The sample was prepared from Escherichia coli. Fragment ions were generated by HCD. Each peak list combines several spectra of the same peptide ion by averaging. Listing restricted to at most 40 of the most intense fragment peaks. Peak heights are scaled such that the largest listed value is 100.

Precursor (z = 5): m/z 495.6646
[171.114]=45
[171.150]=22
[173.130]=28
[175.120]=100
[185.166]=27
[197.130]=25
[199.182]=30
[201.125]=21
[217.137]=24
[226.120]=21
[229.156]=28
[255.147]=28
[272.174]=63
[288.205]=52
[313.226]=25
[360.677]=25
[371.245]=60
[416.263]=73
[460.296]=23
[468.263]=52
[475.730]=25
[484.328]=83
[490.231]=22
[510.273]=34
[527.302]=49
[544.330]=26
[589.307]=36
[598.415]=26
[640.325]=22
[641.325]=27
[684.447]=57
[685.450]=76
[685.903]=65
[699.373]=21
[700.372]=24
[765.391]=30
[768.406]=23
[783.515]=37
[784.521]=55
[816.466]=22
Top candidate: KALFQLDPERAHEFTFQQLR (90%)
Molecular formula: C113H172N32O31 | Monoisotopic mass: 2473.2866 Da | Intensity explained: 26% | Bond coverage: 8 of 19 | Protein: Dihydroorotate dehydrogenase (quinone) (pyrD, P0A7E1) | Protein positions: 8-27
Annotation: {"y1": 175.120, "y3": 416.263, "y2": 288.205, "y4-NH3": 527.302, "y4": 544.330, "b3": 313.226, "b13(2+)": 768.406, "b4": 460.296, "b7": 816.466}